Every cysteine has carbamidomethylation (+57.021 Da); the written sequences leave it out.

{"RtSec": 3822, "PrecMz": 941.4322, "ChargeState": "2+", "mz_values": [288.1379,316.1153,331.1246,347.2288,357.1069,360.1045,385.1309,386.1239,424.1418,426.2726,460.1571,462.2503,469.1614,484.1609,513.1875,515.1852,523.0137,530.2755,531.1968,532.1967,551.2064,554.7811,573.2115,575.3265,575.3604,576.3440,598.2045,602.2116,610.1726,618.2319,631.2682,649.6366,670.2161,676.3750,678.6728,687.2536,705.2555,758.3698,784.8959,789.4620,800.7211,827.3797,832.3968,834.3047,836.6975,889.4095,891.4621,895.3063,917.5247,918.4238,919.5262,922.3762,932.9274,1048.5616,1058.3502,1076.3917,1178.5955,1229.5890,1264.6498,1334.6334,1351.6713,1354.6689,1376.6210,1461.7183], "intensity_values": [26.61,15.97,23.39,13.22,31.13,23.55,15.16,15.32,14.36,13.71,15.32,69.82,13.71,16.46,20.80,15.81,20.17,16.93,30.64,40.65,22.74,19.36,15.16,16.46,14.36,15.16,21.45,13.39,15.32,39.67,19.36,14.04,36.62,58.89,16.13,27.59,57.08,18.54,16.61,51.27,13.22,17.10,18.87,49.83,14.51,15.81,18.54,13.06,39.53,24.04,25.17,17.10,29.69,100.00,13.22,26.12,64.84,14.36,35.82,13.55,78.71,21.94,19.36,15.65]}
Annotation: 347.2288: y3 +SLK | 462.2503: y4 +D | 575.3265: y5 +I | 676.3750: y6 +T | 789.4620: y7 +L | 917.5247: y8 +Q | 1048.5616: y9 +M | 1264.6498: y11 +SE | 1351.6713: y12 +S | 316.1153: b3 +AED | 531.1968: b5 +SQ | 618.2319: b6 +S | 705.2555: b7 +S | 834.3047: b8 +E | 1334.6334: y12-NH3 | 1461.7183: y13-H2O | 832.3968: y15-H2O^2 | 385.1309: b4-H2O | 513.1875: b5-H2O | 687.2536: b7-H2O | 1076.3917: b10-NH3 | 932.9274: prec-NH3^2 | 331.1246: internal DSQ
Candidate peptides: {"AEDSQSSEMQLTIDSLK": 0.99}
Mods: none
Chemical formula: C76H128N20O33S
Mass error: -9.3 ppm
Matched intensity: 51%
Backbone bonds with an ion: 11 of 16
From protein: Family with sequence similarity 169 member A (FAM169A, A0A3Q1LX85)
Position in protein: 308-324
Taxon: Bos taurus
Order not shown by the fragments: A1-D3, S4-Q5, S15-K17

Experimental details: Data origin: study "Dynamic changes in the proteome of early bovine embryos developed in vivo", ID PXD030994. The sample originates from Bos taurus. Experimental condition: strain: Holstein (donor dams); material: pooled embryos; setting: developed in vivo; time: blastocyst. Proteins were cut into peptides with trypsin. Measured on timsTOF Pro.